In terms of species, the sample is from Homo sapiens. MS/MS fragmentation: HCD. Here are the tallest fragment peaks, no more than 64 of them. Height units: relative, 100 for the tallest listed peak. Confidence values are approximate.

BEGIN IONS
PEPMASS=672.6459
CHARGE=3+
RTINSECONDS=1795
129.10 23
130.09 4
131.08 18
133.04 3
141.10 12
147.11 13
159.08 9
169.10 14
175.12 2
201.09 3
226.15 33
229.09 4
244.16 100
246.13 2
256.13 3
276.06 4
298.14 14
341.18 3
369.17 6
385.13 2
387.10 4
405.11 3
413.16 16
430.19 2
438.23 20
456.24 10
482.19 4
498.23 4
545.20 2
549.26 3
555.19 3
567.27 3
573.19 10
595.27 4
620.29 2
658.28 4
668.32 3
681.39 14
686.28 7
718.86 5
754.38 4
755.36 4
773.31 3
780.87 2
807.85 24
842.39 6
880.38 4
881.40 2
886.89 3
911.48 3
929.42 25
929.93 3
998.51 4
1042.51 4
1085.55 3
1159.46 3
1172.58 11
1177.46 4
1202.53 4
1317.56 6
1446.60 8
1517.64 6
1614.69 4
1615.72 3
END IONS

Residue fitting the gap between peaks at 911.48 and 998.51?
The match is serine (S): gap 87.03, residue mass 87.03.

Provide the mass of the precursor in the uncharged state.
From (m/z − 1.00728) × 3 we get 2014.916 Da.

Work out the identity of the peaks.
244.16 -> y2 | 226.15 -> y2-18 | 929.42 -> y17^2 | 129.10 -> y1-18 | 438.23 -> y4-18 | 131.08 -> a2 | 413.16 -> int PAED | 681.39 -> y6 | 298.14 -> int PAE | 169.10 -> int AP | 147.11 -> y1 | 141.10 -> int AP-28 | 1172.58 -> y11 | 456.24 -> y4 | 573.19 -> int PAEDC(+57.02) | 159.08 -> b2 | 686.28 -> int PAEDC(+57.02)I | 369.17 -> int APAE | 998.51 -> y9 | 387.10 -> int EDC(+57.02)-18 | 276.06 -> int DC(+57.02) | 130.09 -> y1-17 | 133.04 -> imm. C(cam) | 911.48 -> y8 | 405.11 -> int EDC(+57.02) | 341.18 -> y3-18 | 256.13 -> b3 | 1085.55 -> y10 | 201.09 -> int AE | 886.89 -> b17^2 | 780.87 -> y14^2

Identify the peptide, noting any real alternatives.
SAPAEDC(+57.02)ISSSTEPKPDPK (confidence 99%)

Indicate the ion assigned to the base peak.
For m/z 244.16, the assignment is y2: the last 2 residues (PK), charge 1+.

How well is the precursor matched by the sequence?
The calculated m/z equals 672.6457; accordingly, the error equals +0.3 ppm.

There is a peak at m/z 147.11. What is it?
You are looking at y1 at m/z 147.11, which corresponds to the last residue (K), charge 1+.

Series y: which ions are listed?
y1, y2, y4, y6, y8, y9, y10, y11, y14 and y17.